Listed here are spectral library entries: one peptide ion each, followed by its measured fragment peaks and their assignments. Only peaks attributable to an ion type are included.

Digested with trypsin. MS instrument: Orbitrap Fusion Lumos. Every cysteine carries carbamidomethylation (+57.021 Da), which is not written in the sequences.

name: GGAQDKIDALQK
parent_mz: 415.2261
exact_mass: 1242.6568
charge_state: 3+
Mass|abundance|Ion
1041.562|100|y9-NH3
129.102|89|y1-H2O
574.320|74|y5
258.144|57|y2-NH3
687.405|52|y6
147.112|40|y1
459.292|38|y4
930.524|36|y8
815.501|29|y7
257.160|28|y2-H2O
275.171|27|y2
300.155|26|int IDA
130.086|25|y1-NH3
115.050|23|b2
388.255|22|y3
520.791|19|y9-H2O(2+)
129.066|17|int GA
186.087|16|b3
244.129|16|int DK
187.071|15|int DA
200.103|15|int AQ
557.289|13|y5-NH3
242.150|12|int LQ
244.092|11|int QD
798.477|10|y7-NH3
159.076|8|int DA-CO
1058.582|8|y9
653.329|8|b7-NH3
472.241|8|int DKID
372.187|7|int QDK
670.375|7|y6-NH3
357.213|6|int DKI
429.175|6|b5
556.308|6|y5-H2O
413.241|6|int IDAL
1129.619|5|y10
442.267|5|y4-NH3
315.130|5|int AQD
229.119|5|int ID
Reliability: high, 99%